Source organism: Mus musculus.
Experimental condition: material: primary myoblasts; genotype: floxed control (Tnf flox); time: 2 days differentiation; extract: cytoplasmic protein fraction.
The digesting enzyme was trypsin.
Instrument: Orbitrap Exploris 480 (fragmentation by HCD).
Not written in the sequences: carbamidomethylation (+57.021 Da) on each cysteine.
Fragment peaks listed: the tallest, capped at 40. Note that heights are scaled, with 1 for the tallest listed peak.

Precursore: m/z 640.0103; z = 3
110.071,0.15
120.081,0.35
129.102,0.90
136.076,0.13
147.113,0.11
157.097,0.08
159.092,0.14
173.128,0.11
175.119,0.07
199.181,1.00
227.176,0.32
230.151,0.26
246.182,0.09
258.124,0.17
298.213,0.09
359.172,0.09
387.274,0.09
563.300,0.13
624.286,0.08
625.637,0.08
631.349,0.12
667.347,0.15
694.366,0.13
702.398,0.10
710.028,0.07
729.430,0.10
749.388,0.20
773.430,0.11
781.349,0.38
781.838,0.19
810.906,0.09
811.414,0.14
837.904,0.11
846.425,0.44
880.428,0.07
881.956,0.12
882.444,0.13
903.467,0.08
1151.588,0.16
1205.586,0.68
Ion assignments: 147.113 -> y1; 246.182 -> y2; 563.300 -> y5; 749.388 -> y6; 880.428 -> y7; 1205.586 -> y10; 667.347 -> y11²⁺; 810.906 -> y13²⁺; 846.425 -> y14²⁺; 227.176 -> b2; 298.213 -> b3; 129.102 -> y1-H2O; 837.904 -> y14-NH3²⁺; 199.181 -> a2; 230.151 -> int. TK; 258.124 -> int. AW; 359.172 -> int. AWT; 159.092 -> W immonium; 811.414 -> y13²⁺ 13C
Top candidate: LIAWTKPDIMWSTEVK (prob. 99%)
Chemical formula: C90H140N20O24S; Theoretical neutral mass: 1917.0070 Da; Mass error: +1.1 ppm; Matched intensity: 65%; Bond coverage: 9 of 15; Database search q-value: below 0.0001; Protein: R86 (Serpinb9b, Q9DAV6); Protein positions: 251-266; Organism: Mus musculus; Measured neutral mass: 1917.009 Da